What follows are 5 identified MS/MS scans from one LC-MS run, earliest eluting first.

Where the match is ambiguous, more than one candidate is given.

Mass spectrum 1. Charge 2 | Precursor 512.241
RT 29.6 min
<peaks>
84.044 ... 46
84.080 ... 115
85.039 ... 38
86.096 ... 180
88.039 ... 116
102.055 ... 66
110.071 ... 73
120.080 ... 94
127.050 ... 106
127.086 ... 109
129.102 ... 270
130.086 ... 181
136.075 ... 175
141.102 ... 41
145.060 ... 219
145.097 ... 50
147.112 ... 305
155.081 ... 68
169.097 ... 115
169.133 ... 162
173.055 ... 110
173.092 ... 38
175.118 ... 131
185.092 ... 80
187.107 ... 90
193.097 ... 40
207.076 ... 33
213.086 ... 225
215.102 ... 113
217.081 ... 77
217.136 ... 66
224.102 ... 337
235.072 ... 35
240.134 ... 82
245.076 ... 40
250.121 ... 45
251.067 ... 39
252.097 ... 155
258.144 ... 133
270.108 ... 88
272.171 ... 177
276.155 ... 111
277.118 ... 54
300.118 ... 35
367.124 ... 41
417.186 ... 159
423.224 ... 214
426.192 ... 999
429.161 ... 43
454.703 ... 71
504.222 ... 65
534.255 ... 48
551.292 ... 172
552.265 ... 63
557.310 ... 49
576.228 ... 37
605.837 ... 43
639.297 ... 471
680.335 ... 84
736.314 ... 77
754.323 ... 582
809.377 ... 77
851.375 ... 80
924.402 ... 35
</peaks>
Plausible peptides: {"VDEEGATFR": "85%"}
Bonds covered: 5 of 8; Precursor neutral mass: 1022.467 Da
Marked peaks:
y_1: 175.118
y_5: 551.292
y_6: 680.335
y_7: 809.377
y_8: 924.402
b_2: 215.102
a_2: 187.107
E-H2O immonium: 84.044
D immonium: 88.039
E immonium: 102.055
F immonium: 120.080

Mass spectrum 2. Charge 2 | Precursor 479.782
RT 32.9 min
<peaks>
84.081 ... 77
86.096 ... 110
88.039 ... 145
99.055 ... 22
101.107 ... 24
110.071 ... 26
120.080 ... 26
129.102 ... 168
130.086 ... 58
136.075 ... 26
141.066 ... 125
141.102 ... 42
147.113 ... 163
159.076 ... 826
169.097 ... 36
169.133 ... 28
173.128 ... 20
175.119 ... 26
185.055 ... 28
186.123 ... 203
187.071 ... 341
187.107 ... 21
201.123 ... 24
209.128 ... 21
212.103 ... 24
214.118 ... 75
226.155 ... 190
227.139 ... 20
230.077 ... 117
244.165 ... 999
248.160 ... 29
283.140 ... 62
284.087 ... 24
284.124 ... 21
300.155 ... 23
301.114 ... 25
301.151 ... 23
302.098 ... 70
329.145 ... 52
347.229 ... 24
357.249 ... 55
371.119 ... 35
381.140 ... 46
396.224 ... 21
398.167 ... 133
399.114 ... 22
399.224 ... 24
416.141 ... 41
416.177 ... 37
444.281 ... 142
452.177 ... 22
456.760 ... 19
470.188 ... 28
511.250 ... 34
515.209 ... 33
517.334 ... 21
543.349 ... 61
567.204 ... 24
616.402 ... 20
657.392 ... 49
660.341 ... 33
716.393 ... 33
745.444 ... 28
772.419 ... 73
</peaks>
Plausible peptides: {"NVEVAVVTK": "85%"}
Bonds covered: 6 of 8; Precursor neutral mass: 957.549 Da
Marked peaks:
y_1: 147.113
y_2: 248.160
y_3: 347.229
y_5: 517.334
y_6: 616.402
y_7: 745.444
b_2: 214.118
y_1-H2O: 129.102
y_1-NH3: 130.086
a_2: 186.123
K-NH3 immonium: 84.081
K immonium: 101.107

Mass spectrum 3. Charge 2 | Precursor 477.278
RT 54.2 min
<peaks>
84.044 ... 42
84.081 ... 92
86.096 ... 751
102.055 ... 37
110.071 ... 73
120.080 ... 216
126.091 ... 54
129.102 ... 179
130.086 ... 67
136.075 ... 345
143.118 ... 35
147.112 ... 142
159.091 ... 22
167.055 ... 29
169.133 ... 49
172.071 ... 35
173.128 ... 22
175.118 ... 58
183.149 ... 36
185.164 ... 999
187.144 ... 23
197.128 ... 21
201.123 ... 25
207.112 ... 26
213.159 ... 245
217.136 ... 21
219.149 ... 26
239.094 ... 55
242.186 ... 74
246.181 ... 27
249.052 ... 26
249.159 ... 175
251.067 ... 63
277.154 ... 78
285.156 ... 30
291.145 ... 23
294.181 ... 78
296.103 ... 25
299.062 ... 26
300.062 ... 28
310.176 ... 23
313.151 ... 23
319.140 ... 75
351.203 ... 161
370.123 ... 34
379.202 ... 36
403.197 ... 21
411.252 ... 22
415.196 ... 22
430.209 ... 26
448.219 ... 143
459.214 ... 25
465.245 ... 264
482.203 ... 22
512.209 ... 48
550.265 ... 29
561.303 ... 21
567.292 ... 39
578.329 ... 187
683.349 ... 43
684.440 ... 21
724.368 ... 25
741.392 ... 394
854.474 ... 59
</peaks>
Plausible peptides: {"VLYINGFK": "99%"}
Bonds covered: 7 of 7; Precursor neutral mass: 952.541 Da
Marked peaks:
y_1: 147.112
y_2: 294.181
y_3: 351.203
y_4: 465.245
y_5: 578.329
y_6: 741.392
y_7: 854.474
b_2: 213.159
y_1-H2O: 129.102
y_1-NH3: 130.086
y_2-NH3: 277.154
y_4-NH3: 448.219
y_5-NH3: 561.303
y_6-NH3: 724.368
a_2: 185.164
int(NG): 172.071
int(ING): 285.156
int(NGF): 319.140
K-NH3 immonium: 84.081
L/I immonium: 86.096
F immonium: 120.080
Y immonium: 136.075

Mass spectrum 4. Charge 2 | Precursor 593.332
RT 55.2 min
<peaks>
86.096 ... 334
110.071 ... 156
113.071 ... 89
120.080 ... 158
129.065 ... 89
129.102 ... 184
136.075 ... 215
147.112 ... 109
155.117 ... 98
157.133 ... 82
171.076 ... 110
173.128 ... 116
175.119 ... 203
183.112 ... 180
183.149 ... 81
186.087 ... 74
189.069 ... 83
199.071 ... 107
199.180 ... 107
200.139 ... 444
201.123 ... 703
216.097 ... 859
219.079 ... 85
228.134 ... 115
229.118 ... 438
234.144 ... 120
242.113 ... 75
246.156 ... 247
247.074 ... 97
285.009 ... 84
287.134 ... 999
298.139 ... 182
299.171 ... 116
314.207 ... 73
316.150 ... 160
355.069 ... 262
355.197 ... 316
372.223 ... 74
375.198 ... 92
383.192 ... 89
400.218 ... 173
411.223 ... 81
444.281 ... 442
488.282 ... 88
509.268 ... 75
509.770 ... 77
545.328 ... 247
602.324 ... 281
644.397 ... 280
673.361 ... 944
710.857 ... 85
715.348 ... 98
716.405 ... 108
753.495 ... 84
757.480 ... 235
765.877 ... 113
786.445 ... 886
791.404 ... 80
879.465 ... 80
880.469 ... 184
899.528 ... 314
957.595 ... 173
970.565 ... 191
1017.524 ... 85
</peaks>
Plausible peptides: {"TNALLANIEAR": "99%"}
Bonds covered: 9 of 10; Precursor neutral mass: 1184.649 Da
Marked peaks:
y_1: 175.119
y_2: 246.156
y_3: 375.198
y_4: 488.282
y_5: 602.324
y_6: 673.361
y_7: 786.445
y_8: 899.528
y_9: 970.565
b_2: 216.097
b_3: 287.134
b_4: 400.218
b_2-NH3: 199.071
b_4-NH3: 383.192
a_4: 372.223
int(NA): 186.087
int(NI-CO): 200.139
int(NI): 228.134
int(NAL): 299.171
L/I immonium: 86.096

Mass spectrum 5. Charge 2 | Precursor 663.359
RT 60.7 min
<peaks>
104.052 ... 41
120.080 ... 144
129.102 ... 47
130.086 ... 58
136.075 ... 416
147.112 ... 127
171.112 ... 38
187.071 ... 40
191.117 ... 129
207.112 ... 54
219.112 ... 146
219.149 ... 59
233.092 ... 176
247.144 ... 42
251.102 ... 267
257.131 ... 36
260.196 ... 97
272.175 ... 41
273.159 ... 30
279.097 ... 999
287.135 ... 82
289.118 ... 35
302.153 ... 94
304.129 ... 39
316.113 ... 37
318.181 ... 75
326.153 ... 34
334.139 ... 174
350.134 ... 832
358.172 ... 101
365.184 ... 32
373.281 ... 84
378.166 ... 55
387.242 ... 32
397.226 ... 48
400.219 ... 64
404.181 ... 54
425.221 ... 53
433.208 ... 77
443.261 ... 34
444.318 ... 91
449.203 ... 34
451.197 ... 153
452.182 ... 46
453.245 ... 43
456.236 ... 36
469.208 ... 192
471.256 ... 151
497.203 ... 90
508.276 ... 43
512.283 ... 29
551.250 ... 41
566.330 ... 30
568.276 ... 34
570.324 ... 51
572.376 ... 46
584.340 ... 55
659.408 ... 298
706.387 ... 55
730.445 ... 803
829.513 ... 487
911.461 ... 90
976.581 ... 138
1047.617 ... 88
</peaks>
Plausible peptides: {"YDAFVASQALIK": "99%"}
Bonds covered: 10 of 11; Precursor neutral mass: 1324.703 Da
Marked peaks:
y_1: 147.112
y_2: 260.196
y_3: 373.281
y_4: 444.318
y_5: 572.376
y_6: 659.408
y_7: 730.445
y_8: 829.513
y_9: 976.581
y_10: 1047.617
b_2: 279.097
b_3: 350.134
b_4: 497.203
y_1-H2O: 129.102
y_1-NH3: 130.086
a_2: 251.102
a_4: 469.208
int(VA): 171.112
int(DA): 187.071
int(AF-CO): 191.117
int(AF): 219.112
int(FV-CO): 219.149
int(FV): 247.144
int(ASQ): 287.135
int(AFV): 318.181
int(DAF): 334.139
int(ASQA): 358.172
int(SQAL): 400.219
int(DAFV): 433.208
F immonium: 120.080
Y immonium: 136.075

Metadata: Sample details: organism: Aurantiochytrium limacinum; strain: ATCC MYA-1381. The digest was prepared with trypsin. How were the spectra acquired? On Orbitrap Fusion Lumos, using HCD.